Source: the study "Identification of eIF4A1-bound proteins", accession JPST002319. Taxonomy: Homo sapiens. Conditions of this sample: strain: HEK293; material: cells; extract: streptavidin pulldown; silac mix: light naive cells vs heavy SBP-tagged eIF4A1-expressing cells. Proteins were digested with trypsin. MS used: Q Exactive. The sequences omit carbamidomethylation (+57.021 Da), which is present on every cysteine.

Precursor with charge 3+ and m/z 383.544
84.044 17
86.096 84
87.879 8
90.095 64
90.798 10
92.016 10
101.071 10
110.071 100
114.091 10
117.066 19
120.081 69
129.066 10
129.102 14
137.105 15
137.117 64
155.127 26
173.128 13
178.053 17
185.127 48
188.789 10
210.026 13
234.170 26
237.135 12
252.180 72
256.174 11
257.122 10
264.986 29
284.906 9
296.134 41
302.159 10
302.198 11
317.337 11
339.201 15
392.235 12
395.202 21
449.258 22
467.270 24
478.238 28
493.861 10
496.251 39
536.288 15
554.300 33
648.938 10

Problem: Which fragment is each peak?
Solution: 110.071 = Imm-H, 137.117 = y1-18, 155.127 = y1, 234.170 = y2-18, 252.180 = y2, 296.134 = b3, 392.235 = y4-18, 395.202 = b4, 449.258 = y5-18, 467.270 = y5, 478.238 = b5-18, 496.251 = b5, 536.288 = y6-18, 554.300 = y6

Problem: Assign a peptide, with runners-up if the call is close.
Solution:
* SAHVTVSGGTPK[+8.0142] 0.99

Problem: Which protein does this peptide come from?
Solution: Nucleolar and spindle-associated protein 1 (NUSAP1, Q9BXS6), residues 305 to 316.